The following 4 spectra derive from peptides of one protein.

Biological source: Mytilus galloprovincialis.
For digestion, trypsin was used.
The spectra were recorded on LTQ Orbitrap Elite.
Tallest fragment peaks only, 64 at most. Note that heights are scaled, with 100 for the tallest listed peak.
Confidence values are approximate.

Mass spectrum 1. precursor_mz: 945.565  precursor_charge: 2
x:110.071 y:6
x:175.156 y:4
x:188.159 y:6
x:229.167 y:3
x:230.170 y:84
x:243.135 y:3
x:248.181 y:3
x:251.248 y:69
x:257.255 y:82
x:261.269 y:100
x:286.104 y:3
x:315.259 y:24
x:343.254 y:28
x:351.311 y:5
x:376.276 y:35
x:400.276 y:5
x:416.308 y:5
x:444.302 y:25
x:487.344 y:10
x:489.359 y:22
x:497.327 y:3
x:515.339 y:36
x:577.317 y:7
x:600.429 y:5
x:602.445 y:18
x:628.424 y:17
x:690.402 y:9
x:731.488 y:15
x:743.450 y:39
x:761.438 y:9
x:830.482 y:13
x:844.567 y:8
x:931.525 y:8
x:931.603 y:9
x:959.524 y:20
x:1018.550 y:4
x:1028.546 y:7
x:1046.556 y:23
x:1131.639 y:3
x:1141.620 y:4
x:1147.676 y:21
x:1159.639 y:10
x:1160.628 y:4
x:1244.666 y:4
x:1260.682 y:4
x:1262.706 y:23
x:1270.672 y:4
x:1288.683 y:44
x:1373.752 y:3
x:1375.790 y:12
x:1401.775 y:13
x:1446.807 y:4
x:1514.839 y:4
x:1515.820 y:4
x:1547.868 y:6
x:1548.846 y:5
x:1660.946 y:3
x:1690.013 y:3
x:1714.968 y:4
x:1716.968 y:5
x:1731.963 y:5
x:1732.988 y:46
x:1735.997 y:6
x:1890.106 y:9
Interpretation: [TMT6plex]-LTAIDSESLELLK[TMT6plex] (99%)
Fragment ions: cleaved tag 230.17 | int LE 243.14 | a1+ 315.26 | b1+ 343.25 | y1+ 376.28 | a2+ 416.31 | b2+ 444.30 | a3+ 487.34 | y2+ 489.36 | b3-H2O+ 497.33 | b3+ 515.34 | a4+ 600.43 | y3+ 602.45 | b4+ 628.42 | y4+ 731.49 | b5+ 743.45 | b6+ 830.48 | y5+ 844.57 | a7+ 931.53 | y6+ 931.60 | b7+ 959.52 | b8-H2O+ 1028.55 | b8+ 1046.56 | a9+ 1131.64 | b9-H2O+ 1141.62 | y8+ 1147.68 | b9+ 1159.64 | a10+ 1260.68 | y9+ 1262.71 | b10-H2O+ 1270.67 | b10+ 1288.68 | y10+ 1375.79 | b11+ 1401.78 | b12+ 1514.84 | y12+ 1547.87

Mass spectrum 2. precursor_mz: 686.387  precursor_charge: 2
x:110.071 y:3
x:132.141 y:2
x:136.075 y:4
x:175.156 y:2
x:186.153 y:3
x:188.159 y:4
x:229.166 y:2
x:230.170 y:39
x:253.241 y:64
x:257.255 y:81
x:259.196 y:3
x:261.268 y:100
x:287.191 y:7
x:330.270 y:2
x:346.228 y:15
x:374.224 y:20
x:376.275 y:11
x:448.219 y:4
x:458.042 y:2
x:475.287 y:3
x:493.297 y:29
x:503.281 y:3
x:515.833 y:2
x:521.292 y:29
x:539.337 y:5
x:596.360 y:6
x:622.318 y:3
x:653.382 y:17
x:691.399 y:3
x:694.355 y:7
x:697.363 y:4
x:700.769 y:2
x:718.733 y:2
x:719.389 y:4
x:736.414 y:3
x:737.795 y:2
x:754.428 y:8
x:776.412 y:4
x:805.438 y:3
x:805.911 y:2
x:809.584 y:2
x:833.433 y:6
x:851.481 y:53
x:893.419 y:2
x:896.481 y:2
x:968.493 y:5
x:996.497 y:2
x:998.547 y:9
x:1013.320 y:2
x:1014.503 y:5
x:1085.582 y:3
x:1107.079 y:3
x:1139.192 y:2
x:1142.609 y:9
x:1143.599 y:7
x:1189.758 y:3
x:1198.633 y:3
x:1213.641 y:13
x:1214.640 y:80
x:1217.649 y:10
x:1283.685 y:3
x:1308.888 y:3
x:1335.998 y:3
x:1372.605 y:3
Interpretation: [TMT6plex]-GSFPTGGYK[TMT6plex] (99%)
Fragment ions: imm(Y) 136.08 | cleaved tag 230.17 | a1+ 259.20 | b1+ 287.19 | a2+ 346.23 | b2+ 374.22 | y1+ 376.28 | a3+ 493.30 | b3-H2O+ 503.28 | b3+ 521.29 | y2+ 539.34 | y3+ 596.36 | y4+ 653.38 | a5+ 691.40 | b5+ 719.39 | y5-H2O+ 736.41 | y5+ 754.43 | b6+ 776.41 | a7+ 805.44 | b7+ 833.43 | y6+ 851.48 | b8+ 996.50 | y7+ 998.55 | y8+ 1085.58

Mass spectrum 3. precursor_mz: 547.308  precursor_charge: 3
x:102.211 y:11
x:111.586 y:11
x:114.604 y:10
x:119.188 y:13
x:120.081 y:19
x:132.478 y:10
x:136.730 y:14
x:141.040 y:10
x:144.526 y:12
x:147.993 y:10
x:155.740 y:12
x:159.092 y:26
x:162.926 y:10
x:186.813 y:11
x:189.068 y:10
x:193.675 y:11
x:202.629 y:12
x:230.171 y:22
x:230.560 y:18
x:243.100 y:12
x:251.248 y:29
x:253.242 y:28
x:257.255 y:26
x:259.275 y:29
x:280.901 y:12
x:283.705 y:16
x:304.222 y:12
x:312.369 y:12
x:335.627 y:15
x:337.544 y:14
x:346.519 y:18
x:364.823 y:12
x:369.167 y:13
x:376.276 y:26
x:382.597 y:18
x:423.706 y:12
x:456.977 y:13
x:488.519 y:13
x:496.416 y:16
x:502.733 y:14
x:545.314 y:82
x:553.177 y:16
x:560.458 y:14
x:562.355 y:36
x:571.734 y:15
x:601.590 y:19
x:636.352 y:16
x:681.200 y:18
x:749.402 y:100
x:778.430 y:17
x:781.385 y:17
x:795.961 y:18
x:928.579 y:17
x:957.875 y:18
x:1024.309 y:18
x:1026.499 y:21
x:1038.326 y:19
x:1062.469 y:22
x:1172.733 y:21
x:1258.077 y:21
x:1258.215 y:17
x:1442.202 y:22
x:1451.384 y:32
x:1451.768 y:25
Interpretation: [TMT6plex]-ISDFGLSEWK[TMT6plex] (98%)
Fragment ions: imm(F) 120.08 | imm(W) 159.09 | cleaved tag 230.17 | y1+ 376.28 | b3+ 545.31 | y2+ 562.36 | b5+ 749.40 | y4+ 778.43

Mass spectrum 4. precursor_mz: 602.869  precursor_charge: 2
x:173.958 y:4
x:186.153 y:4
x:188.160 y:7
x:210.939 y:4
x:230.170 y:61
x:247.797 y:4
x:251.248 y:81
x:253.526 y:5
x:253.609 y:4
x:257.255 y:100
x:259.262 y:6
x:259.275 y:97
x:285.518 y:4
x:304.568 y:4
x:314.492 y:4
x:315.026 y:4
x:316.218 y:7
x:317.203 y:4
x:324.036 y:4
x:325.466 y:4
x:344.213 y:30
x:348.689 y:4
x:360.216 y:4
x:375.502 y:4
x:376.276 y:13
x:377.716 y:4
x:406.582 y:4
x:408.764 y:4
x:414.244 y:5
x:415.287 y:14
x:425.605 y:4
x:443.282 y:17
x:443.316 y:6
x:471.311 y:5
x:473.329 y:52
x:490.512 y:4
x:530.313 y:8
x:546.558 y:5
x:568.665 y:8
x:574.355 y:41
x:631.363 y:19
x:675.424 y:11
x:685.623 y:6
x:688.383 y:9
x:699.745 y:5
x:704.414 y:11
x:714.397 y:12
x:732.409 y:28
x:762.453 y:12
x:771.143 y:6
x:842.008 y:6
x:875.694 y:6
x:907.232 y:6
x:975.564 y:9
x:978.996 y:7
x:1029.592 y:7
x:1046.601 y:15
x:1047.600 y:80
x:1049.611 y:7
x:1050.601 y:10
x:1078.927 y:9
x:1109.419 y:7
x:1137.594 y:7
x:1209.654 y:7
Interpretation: [TMT6plex]-NVSTTPK[TMT6plex] (99%)
Fragment ions: cleaved tag 230.17 | a1+ 316.22 | b1+ 344.21 | y1+ 376.28 | a2+ 415.29 | b2+ 443.28 | y2+ 473.33 | b3+ 530.31 | b4+ 631.36 | y4+ 675.42 | a5+ 704.41 | b5-H2O+ 714.40 | b5+ 732.41 | y5+ 762.45

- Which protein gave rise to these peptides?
  Receptor-interacting serine/threonine-protein kinase 1 (MGAL_10B040088, A0A8B6D6Q9).

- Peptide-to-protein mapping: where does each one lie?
  ISDFGLSEWK (157-166), NVSTTPK (343-349), LTAIDSESLELLK (556-568), GSFPTGGYK (606-614).

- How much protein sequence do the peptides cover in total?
  Together they cover 39 out of 1051 residues (4%).